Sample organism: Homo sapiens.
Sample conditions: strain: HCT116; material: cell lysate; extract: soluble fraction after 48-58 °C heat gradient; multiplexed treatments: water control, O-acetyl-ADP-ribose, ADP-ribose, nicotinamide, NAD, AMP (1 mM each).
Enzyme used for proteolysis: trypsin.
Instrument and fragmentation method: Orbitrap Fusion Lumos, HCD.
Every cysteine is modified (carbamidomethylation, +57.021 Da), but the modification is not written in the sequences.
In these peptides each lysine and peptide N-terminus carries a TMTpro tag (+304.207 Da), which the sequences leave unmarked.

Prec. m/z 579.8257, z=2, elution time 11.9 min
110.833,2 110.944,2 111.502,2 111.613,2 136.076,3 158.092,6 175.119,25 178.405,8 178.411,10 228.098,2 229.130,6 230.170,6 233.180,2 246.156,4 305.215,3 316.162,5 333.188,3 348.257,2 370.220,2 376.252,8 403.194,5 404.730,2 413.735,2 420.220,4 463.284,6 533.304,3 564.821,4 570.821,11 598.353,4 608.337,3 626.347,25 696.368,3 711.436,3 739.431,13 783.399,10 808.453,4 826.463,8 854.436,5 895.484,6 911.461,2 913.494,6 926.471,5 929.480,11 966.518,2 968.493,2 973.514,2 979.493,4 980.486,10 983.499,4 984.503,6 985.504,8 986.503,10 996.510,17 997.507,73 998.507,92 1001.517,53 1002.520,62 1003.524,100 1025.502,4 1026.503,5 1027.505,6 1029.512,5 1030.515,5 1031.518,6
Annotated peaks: imm. Y (136.076), y1-NH3 (158.092), y1 (175.119), y2-NH3 (229.130), y2 (246.156), intact tag (305.215), y3-NH3 (316.162), y3 (333.188), a1 (348.257), b1 (376.252), y4-NH3 (403.194), y4 (420.220), b2 (463.284), y5 (533.304), p-H2O++ (570.821), a3 (598.353), b3-H2O (608.337), b3 (626.347), y6 (696.368), a4 (711.436), b4 (739.431), y7 (783.399), b5-H2O (808.453), b5 (826.463), b6-H2O (895.484), b6 (913.494), b7-H2O (966.518)
Ranked matches:
1. ASYISSAR (prob. 99%)
Precursor error: +0.3 ppm
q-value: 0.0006
Protein match: Triokinase/FMN cyclase (TKFC, Q3LXA3)
Location: 544-551
Organism: Homo sapiens
Measured neutral mass: 1157.637 Da
Stretches of unproven order: none